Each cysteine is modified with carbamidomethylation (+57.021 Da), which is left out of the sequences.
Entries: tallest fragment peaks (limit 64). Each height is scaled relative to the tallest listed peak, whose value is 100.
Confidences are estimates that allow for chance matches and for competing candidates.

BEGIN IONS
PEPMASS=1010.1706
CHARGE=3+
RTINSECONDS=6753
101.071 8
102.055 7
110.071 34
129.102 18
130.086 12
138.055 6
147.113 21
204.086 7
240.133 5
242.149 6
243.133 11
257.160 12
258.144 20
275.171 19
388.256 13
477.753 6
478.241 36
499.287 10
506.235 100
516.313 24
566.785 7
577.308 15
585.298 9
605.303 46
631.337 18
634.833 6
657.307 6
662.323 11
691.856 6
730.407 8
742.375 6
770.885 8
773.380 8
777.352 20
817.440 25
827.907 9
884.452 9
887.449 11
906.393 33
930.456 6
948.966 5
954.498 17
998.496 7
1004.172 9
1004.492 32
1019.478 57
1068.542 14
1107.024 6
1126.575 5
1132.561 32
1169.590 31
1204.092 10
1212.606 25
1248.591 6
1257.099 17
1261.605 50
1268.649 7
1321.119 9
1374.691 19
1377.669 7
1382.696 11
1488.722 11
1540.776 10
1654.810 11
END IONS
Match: (-17.03)-QGSLHVGDEILEINGTNVTNHSVDQLQK
Certainty: near certain, 99%
Competing matches: none found
PTMs: cyclisation to pyroglutamate on the N-terminus
Error: +0.1 ppm
Bond coverage: 23 of 27
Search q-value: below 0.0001
Protein match: 55 kDa erythrocyte membrane protein (Mpp1, P70290)
Protein positions: 108-135
Species: Mus musculus
Measured neutral mass: 3027.490 Da
Order not fixed by the main ion series: Q1-H5
Peak labels: y1 = 147.113 | y2 = 275.171 | y3 = 388.256 | y4 = 516.313 | y5 = 631.337 | y6 = 730.407 | y7 = 817.440 | y8 = 954.498 | y8++ = 477.753 | y9 = 1068.542 | y10 = 1169.590 | y10++ = 585.298 | y11 = 1268.649 | y11++ = 634.833 | y12 = 1382.696 | y12++ = 691.856 | y13++ = 742.375 | y14 = 1540.776 | y14++ = 770.885 | y15 = 1654.810 | y15++ = 827.907 | y16++ = 884.452 | y17++ = 948.966 | y20++ = 1126.575 | y22++ = 1212.606 | b5 = 506.235 | b6 = 605.303 | b7 = 662.323 | b8 = 777.352 | b9 = 906.393 | b10 = 1019.478 | b11 = 1132.561 | b11++ = 566.785 | b12 = 1261.605 | b13 = 1374.691 | b14 = 1488.722 | b15++ = 773.380 | b18++ = 930.456 | b24++ = 1257.099 | b25++ = 1321.119 | b26++ = 1377.669 | y1-H2O = 129.102 | y1-NH3 = 130.086 | y2-H2O = 257.160 | y2-NH3 = 258.144 | y4-NH3 = 499.287 | y22-NH3++ = 1204.092 | b24-NH3++ = 1248.591 | a5 = 478.241 | a6 = 577.308 | parent-H2O+++ = 1004.172 | parent-NH3+++ = 1004.492 | internal-QL = 242.149 | internal-EI = 243.133 | Imm-Q = 101.071 | Imm-E = 102.055 | Imm-H = 110.071

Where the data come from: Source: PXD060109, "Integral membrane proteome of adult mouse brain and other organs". Source organism: Mus musculus. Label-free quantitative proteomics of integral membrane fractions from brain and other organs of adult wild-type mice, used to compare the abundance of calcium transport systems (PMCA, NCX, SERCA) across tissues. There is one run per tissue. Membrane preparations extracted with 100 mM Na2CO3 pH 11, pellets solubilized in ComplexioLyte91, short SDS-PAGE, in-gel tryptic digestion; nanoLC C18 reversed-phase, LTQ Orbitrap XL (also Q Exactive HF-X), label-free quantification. The sample: genotype: wild type; material: intestine; extract: integral membrane fraction (carbonate-extracted); time: adult. Digestion was done with trypsin.